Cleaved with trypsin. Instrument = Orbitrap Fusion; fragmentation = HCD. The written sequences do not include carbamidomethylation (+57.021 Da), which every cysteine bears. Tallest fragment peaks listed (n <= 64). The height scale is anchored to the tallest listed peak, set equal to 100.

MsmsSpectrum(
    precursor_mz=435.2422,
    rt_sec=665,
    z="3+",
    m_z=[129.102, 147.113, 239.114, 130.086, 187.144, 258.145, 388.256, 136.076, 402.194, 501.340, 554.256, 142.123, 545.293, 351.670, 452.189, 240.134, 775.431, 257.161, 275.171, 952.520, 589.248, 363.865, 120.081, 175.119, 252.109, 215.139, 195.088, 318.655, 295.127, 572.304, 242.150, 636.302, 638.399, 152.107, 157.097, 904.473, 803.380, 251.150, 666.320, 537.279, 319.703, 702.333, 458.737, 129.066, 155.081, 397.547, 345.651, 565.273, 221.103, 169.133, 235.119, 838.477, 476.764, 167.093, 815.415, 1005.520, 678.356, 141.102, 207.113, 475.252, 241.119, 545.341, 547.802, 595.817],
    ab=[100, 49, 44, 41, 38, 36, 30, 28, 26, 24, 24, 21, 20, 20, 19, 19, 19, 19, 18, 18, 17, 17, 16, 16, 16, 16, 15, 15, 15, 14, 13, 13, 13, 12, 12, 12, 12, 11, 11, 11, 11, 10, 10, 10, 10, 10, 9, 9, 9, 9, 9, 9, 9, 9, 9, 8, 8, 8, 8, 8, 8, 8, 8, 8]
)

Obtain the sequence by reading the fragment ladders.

The precursor ion (m/z 435.2422, charge 3+) has a neutral mass of 1302.705 Da.

y series | from C-terminus | start H2O + H+ (19.018):
y1 147.113: +128.095 = K
y2 275.171: +128.058 = Q
y3 388.256: +113.085 = L/I
y4 501.340: +113.084 = L/I
y5 638.399: +137.059 = H
y7 838.477: +200.078 = a gap consistent with A + E
y8 952.520: +114.043 = N
From the last y ion to the intact peptide (MH+): 351.19 = an unresolved gap

We read the b series from the N-terminus, starting from a proton (1.007):
b2 215.139: +214.132 = a gap consistent with L/I + T
b? 537.279: +322.140 = an unresolved gap
b? 666.320: +129.041 = E
b? 803.380: +137.060 = H

Between the cleavages of b 215.139 and y 952.520, by the precursor mass: 137.06 = H
Between the cleavages of b 537.279 and y 838.477, by the precursor mass: 71.04 = A

Reading, N- to C-terminus: {214.132}HNAEHLLQK (unresolved stretches are given as masses). I and L are not distinguished.

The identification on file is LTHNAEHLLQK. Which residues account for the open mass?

214.132: LT, 214.132 by calculation
The whole peptide comes to 1302.704 Da, against 1302.705 measured.

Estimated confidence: 0.99
Marked peaks: y(1)-H2O 129.102; y(1)-NH3 130.086; y(1) 147.113; a(2) 187.144; b(2) 215.139; y(2)-H2O 257.161; y(2)-NH3 258.145; y(2) 275.171; y(5)^2 319.703; y(9)^3 363.865; y(3) 388.256; y(10)^3 397.547; b(7)^2 402.194; int. HNAE 452.189; b(8)^2 458.737; y(8)^2 476.764; y(4) 501.340; b(5) 537.279; y(9)^2 545.293; y(10)^2 595.817; y(5) 638.399; b(6) 666.320; b(7) 803.380; y(7) 838.477; y(8) 952.520
Likely also present: VGAATETELKER/3 at m/z 435.23, with b(2) 157.097; y(1) 175.119; y(4) 545.341; y(6) 775.431; y(7) 904.473; y(8) 1005.520